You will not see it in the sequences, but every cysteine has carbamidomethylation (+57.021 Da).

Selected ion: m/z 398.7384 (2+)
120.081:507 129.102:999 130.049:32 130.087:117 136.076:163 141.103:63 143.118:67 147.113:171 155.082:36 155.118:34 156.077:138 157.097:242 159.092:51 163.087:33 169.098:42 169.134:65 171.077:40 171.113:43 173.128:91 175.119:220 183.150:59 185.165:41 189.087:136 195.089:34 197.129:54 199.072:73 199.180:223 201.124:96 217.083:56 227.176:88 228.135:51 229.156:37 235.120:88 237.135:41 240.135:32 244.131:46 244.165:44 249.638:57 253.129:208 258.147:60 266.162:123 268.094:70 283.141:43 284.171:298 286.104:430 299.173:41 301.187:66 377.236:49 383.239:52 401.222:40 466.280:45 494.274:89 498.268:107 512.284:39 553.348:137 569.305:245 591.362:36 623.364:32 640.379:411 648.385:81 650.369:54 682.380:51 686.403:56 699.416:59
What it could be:
#1 (+43.01)-LSGLVHK (confidence 85%)
Modifications: carbamylation on the N-terminus
Share of listed intensity explained: 38%
Cleavages seen: 5 of 6
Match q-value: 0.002
Precursor neutral mass: 795.462 Da
Residues the ladder does not order: G3-L4
Fragment matches: a1 at 129.102 | y6 at 640.379 | y2 at 284.171 | b1 at 157.097 | y1 at 147.113 | y5 at 553.348 | y2-H2O at 266.162 | y1-NH3 at 130.087 | int SGL at 258.147 | b6 at 650.369 | y3 at 383.239 | b2 at 244.131 | b3-H2O at 283.141 | int SGL-H2O at 240.135 | y6-NH3 at 623.364

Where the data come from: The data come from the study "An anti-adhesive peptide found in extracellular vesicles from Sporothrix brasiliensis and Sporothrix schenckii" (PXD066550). Biological source: Sporothrix sp. Proteins were cut into peptides with trypsin. Acquisition: HCD on Orbitrap Exploris 480.